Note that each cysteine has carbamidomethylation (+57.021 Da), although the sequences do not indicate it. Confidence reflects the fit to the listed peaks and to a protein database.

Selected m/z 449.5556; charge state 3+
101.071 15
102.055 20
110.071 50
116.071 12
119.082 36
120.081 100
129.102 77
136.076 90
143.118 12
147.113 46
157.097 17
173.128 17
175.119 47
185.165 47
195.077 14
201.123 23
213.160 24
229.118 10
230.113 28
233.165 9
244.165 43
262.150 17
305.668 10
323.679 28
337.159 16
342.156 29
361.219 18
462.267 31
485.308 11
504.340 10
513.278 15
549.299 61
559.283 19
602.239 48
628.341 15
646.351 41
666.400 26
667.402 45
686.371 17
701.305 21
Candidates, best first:
- FGHMEVPSTVSR [confident, 99%]
PTMs: none; Theoretical neutral mass: 1345.6449 Da; Cleavages seen: 8 of 11
Fragment matches:
- 175.119: y1
- 262.150: y2
- 361.219: y3
- 462.267: y4
- 549.299: y5
- 646.351: y6
- 323.679: y6^2
- 342.156: b3
- 602.239: b5
- 701.305: b6
- 628.341: y6-H2O
- 173.128: int(TV-CO)
- 201.123: int(TV)
- 229.118: int(EV)
- 102.055: imm. E
- 110.071: imm. H
- 120.081: imm. F

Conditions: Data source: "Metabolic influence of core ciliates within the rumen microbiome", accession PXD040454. Sample source (organism): Capra hircus. Sample details: material: rumen fluid. The sample was digested using trypsin. Instrument: Q Exactive HF.